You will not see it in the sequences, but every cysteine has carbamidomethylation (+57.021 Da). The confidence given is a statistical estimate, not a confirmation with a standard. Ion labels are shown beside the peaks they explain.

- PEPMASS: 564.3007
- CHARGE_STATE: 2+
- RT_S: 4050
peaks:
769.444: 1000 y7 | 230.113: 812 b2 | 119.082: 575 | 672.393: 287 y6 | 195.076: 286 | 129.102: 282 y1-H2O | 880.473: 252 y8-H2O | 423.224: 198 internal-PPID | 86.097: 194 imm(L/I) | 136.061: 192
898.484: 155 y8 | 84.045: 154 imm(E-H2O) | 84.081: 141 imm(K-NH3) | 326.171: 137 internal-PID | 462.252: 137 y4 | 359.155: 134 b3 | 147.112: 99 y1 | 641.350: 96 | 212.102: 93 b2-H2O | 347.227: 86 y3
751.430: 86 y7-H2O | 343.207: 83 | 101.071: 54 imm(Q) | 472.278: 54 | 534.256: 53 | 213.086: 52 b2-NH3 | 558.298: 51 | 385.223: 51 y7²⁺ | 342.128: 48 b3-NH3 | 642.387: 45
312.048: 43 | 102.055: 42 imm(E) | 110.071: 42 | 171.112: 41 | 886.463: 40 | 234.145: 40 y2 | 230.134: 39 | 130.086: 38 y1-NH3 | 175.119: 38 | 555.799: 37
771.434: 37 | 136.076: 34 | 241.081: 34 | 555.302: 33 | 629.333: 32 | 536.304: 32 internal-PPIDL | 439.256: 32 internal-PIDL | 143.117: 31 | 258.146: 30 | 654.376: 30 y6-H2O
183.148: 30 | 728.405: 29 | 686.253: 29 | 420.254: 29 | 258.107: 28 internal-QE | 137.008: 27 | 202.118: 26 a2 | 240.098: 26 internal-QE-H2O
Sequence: TQEPPIDLSK - 0.99
PTMs: none
Intensity explained: 69%
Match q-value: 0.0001
Neutral mass: 1126.587 Da

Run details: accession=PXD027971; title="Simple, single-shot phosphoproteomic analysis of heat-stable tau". Species in the dataset: Macaca mulatta and Rattus norvegicus. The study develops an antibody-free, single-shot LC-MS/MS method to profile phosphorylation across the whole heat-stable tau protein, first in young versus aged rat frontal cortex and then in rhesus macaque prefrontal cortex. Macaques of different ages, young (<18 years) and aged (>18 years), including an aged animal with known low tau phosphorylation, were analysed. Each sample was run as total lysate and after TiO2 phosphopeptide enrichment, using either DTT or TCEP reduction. Sample details: material: dorsolateral prefrontal cortex; time: 7 years of age; age group: young; extract: heat-stable fraction, total lysate (unenriched). Digestion: trypsin. The peptides were measured on Q Exactive.